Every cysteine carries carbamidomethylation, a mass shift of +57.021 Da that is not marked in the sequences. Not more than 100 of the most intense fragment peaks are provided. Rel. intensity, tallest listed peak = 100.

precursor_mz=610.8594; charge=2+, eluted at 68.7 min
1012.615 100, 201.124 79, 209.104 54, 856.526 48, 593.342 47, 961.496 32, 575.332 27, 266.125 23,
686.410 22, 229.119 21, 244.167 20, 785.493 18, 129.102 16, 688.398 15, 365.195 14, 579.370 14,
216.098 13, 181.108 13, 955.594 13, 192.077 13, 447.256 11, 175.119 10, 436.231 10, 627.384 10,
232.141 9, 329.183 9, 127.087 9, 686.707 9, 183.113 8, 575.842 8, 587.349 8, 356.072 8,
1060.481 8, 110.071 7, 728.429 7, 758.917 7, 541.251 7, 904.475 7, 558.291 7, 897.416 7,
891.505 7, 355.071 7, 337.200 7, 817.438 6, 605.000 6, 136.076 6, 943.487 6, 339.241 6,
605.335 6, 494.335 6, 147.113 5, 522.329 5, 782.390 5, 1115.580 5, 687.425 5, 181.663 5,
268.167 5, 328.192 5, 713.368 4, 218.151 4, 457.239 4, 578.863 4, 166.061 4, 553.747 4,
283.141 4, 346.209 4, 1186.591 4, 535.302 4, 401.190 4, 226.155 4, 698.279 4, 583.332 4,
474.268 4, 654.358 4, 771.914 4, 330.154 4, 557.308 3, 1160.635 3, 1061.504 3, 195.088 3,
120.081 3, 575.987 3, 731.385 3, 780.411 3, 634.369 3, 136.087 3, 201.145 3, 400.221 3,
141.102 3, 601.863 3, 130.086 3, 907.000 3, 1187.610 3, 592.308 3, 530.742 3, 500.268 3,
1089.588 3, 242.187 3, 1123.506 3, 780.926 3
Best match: AHGVAVVILEGR (confidence 99%)
Elemental formula: C54H93N17O15
Theoretical neutral mass: 1219.7037 Da
Error: +0.4 ppm
Intensity explained: 34%
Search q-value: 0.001
Organism: Mycobacterium tuberculosis
Measured neutral mass: 1219.704 Da
Assignments: [(175.12, "y1+"), (232.14, "y2+"), (474.27, "y4+"), (587.35, "y5+"), (785.49, "y7+"), (856.53, "y8+"), (955.59, "y9+"), (1012.62, "y10+"), (209.10, "b2+"), (266.13, "b3+"), (365.20, "b4+"), (436.23, "b5+"), (535.30, "b6+"), (634.37, "b7+"), (457.24, "y4-NH3+"), (181.11, "a2+"), (337.20, "a4+"), (110.07, "imm(H)")]

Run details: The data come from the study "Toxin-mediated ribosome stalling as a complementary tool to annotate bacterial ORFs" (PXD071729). Derived from Mycobacterium tuberculosis H37Rv. Protease for the digest: trypsin. Analysis was carried out on Orbitrap Eclipse.